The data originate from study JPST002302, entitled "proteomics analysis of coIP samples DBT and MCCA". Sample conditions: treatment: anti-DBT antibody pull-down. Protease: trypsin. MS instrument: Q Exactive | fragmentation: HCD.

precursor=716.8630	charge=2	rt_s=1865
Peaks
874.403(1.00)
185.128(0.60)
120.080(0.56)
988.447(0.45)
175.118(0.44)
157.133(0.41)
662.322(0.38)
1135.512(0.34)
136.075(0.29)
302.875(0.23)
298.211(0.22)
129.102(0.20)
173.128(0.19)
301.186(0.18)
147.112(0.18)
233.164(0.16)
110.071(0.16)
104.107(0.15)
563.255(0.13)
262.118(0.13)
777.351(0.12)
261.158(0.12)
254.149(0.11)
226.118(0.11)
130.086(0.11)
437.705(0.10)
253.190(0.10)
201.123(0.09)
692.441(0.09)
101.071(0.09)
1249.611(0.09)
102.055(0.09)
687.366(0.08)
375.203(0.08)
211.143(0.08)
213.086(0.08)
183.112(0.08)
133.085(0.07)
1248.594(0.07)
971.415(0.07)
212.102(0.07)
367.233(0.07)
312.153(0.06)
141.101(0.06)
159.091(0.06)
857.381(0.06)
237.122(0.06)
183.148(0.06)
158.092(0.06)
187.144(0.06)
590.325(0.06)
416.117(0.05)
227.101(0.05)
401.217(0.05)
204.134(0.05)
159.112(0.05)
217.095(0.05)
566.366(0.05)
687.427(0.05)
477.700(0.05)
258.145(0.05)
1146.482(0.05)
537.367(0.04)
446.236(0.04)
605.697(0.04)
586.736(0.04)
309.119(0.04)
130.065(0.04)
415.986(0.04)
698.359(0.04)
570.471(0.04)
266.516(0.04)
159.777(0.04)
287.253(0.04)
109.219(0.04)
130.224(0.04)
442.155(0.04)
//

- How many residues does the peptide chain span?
  The peptide has 12 residues.

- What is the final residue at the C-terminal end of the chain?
  R, that is, arginine.

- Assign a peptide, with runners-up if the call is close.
  LALFNPDVSWDR
Reliability: 0.99

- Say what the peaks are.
  imm F 120.080; a2 157.133; y1-NH3 158.092; imm W 159.091; y1 175.118; b2 185.128; int(NP) 212.102; int(PD) 213.086; int(LF-CO) 233.164; int(LF) 261.158; int(FN) 262.118; b3 298.211; int(PDV) 312.153; int(LFN) 375.203; y7++ 437.705; int(ALFN) 446.236; y4 563.255; y5 662.322; y6 777.351; y7-NH3 857.381; y7 874.403; y8-NH3 971.415; y8 988.447; y9 1135.512; y10 1248.594

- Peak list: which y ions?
  y1, y4, y5, y6, y7, y8, y9 and y10.

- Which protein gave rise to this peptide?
  Cytochrome c oxidase subunit NDUFA4 (Ndufa4, Q62425), residues 36 to 47.

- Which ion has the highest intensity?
  What appears at m/z 874.403 is y7, namely the last 7 residues (PDVSWDR), charge 1+.